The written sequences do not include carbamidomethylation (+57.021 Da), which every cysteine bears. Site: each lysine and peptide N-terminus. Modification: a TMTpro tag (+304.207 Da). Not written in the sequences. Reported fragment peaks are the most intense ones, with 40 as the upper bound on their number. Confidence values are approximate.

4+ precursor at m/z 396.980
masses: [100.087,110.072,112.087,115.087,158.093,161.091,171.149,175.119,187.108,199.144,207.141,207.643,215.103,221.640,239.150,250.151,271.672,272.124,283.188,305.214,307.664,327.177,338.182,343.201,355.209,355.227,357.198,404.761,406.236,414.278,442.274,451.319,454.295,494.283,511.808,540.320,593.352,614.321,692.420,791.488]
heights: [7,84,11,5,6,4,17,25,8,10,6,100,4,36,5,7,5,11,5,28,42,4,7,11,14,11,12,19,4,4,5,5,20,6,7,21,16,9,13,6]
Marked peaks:
- imm. H, 110.072
- imm. R-NH3, 112.087
- y(1)-NH3, 158.093
- y(1), 175.119
- b(1)++, 221.640
- b(2)++, 250.151
- internal-GDV, 272.124
- cleaved tag, 305.214
- b(3)++, 307.664
- y(3)-CH4SO, 355.209
- b(4)++, 357.198
- a(1), 414.278
- b(1), 442.274
- b(3), 614.321
ID: HGDVVVVRPM[Oxidation]R [very strong]
Modifications: oxidation on M10
Chemical formula: C62[13C]7H118N20[15N]2O18S
Matched intensity: 48%
Backbone bonds with an ion: 5 of 10
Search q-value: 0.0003
From protein: Cytoplasmic tRNA 2-thiolation protein 2 (CTU2, Q2VPK5)
Location: 298-308
Observed mass: 1583.891 Da
Residues the ladder does not order: V5-M10

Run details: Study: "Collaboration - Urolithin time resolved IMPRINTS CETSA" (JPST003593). Sample source (organism): Homo sapiens. Conditions of this sample: strain: HEK293; material: cells; fraction: 8. Protein digestion was performed with trypsin. Data were collected with HCD fragmentation on Q Exactive.